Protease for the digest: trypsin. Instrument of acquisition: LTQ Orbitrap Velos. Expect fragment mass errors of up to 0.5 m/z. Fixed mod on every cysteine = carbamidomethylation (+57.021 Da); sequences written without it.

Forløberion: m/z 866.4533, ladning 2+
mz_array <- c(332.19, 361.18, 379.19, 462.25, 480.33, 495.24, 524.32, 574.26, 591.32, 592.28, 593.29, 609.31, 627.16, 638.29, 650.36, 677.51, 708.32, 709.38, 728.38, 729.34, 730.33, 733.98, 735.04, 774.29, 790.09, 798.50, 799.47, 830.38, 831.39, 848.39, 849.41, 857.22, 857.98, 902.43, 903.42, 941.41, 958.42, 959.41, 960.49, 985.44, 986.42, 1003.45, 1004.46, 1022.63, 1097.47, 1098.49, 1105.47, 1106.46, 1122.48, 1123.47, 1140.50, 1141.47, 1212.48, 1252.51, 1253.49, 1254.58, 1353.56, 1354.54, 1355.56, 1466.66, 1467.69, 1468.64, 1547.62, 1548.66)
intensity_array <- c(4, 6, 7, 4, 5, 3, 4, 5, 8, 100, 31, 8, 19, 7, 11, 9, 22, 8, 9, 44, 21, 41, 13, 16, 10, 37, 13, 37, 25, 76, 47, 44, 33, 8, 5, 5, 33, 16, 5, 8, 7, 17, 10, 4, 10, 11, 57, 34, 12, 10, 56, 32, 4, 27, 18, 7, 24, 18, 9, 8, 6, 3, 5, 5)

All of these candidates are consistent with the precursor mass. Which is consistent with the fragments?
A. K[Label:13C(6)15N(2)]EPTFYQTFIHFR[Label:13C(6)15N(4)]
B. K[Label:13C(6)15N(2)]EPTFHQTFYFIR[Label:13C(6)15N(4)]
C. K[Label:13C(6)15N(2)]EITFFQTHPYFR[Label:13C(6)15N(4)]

It is C, K[Label:13C(6)15N(2)]EITFFQTHPYFR[Label:13C(6)15N(4)].

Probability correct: 99%
Peak assignments: y2 at 332.19; b3-H2O at 361.18; b3 at 379.19; b4-H2O at 462.25; b4 at 480.33; y3 at 495.24; y4-H2O at 574.26; y4 at 592.28; y4+i at 593.29; b5-H2O at 609.31; b5 or y9^2 at 627.16; y10^2 at 677.51; y5 at 729.34; y5+i at 730.33; y11^2 at 733.98; b6 at 774.29; y12^2 at 798.50; y6 at 830.38; y6+i at 831.39; precursor-H2O^2 at 857.22; b7 at 902.43; b7+i at 903.42; y7-NH3 at 941.41; y7 at 958.42; y7+i at 959.41; b8-H2O at 985.44; b8 at 1003.45; b8+i at 1004.46; y8 at 1105.47; y8+i at 1106.46; b9-H2O at 1122.48; b9 at 1140.50; b9+i at 1141.47; y9 at 1252.51; y9+i at 1253.49; y10 at 1353.56; y10+i at 1354.54; y11 at 1466.66; y11+i at 1467.69; b12 at 1547.62; b12+i at 1548.66